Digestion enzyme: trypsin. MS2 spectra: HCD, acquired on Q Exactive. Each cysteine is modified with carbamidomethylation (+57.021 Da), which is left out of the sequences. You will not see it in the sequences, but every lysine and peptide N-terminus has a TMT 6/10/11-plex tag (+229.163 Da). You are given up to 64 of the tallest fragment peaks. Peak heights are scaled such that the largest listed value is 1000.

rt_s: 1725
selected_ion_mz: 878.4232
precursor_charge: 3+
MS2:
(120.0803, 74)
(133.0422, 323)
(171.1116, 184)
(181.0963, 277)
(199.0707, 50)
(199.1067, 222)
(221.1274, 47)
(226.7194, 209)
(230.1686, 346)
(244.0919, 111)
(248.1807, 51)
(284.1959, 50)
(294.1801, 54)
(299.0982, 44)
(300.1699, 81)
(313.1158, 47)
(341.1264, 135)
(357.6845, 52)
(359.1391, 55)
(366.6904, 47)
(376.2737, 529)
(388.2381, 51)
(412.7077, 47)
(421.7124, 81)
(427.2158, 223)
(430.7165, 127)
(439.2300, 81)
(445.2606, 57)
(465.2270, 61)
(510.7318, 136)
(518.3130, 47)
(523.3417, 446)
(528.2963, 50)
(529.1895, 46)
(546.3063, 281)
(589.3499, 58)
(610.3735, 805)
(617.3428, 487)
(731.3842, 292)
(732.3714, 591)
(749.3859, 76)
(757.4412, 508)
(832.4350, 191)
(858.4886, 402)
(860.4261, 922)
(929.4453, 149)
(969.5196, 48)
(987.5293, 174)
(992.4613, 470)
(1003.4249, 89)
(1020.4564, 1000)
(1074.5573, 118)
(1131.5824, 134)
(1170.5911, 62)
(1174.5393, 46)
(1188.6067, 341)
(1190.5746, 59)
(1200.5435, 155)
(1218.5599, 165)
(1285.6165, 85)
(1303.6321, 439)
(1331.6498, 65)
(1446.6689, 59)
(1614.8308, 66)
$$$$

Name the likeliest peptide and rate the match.
GTGTANQCPTIDGGSETFSFK [0.90]

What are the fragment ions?
y(1) (376.2737), y(2) (523.3417), y(3) (610.3735), y(4) (757.4412), y(5) (858.4886), y(6) (987.5293), y(7) (1074.5573), y(8) (1131.5824), y(9) (1188.6067), y(10) (1303.6321), b(2) (388.2381), b(3) (445.2606), b(4) (546.3063), b(5) (617.3428), b(6) (731.3842), y(6)-H2O (969.5196), y(9)-H2O (1170.5911), y(10)-H2O (1285.6165), b(4)-H2O (528.2963), b(10)-NH3 (1200.5435), a(4) (518.3130), a(5) (589.3499), int. PT-CO (171.1116), int. PT-H2O (181.0963), int. PT (199.1067), int. CPT-H2O (341.1264), int. CPT (359.1391), int. PTID (427.2158), immonium F (120.0803), immonium C(cam) (133.0422), cleaved tag (230.1686)

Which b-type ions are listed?
b2, b3, b4, b5 and b6.

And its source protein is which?
Oxygen-evolving enhancer protein 1-1, chloroplastic (PSBO1, P23321), residues 107 to 127 (shared; other genes: 5).